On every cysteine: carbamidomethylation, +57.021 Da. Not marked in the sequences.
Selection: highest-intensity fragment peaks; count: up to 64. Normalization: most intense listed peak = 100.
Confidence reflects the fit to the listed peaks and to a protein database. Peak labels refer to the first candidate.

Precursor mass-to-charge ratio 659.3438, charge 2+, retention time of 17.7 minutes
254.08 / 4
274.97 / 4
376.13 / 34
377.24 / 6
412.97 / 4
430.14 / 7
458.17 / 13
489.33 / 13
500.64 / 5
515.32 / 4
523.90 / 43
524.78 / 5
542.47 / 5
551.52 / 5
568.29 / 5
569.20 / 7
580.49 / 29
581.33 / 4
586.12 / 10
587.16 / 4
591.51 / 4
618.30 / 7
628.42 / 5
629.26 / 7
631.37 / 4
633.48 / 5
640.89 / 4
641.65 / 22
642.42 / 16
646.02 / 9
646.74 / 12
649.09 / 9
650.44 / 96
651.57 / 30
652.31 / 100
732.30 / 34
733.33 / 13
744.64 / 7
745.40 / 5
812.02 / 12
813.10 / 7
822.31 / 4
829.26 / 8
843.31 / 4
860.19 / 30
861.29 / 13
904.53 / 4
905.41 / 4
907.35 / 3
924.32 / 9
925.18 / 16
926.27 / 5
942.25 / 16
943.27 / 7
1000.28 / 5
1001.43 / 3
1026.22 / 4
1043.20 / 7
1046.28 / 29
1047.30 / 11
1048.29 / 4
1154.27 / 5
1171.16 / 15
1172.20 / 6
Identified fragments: 254.08: b3-H2O, 274.97: y2, 376.13: y3, 377.24: y3 M+1, 430.14: a4, 458.17: b4, 489.33: y4, 523.90: y8^2+, 569.20: b5-NH3, 580.49: y9^2+, 586.12: b5, 587.16: b5 M+1, 618.30: y5, 650.44: prec-H2O^2+, 732.30: y6, 733.33: y6 M+1, 829.26: b7, 843.31: y7-NH3, 860.19: y7, 861.29: y7 M+1, 924.32: b8-H2O, 925.18: b8-NH3, 926.27: b8-NH3 M+1, 942.25: b8, 943.27: b8 M+1, 1026.22: b9-NH3, 1043.20: b9, 1046.28: y8, 1047.30: y8 M+1, 1154.27: b10-NH3
Proposed peptide: GTLWQNELTQK
Confidence: confident, 99%
Modifications: none; Formula: C58H92N16O19; Monoisotopic mass: 1316.6725 Da; Precursor error: +0.4 ppm; Explained intensity: 59%; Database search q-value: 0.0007; Stretches of unproven order: G1-T2, Q10-K11

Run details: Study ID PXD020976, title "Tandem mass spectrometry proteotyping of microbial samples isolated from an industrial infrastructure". Cleavage enzyme: trypsin. Measured on LTQ Orbitrap. MS2 resolution: low (0.5 m/z tolerance).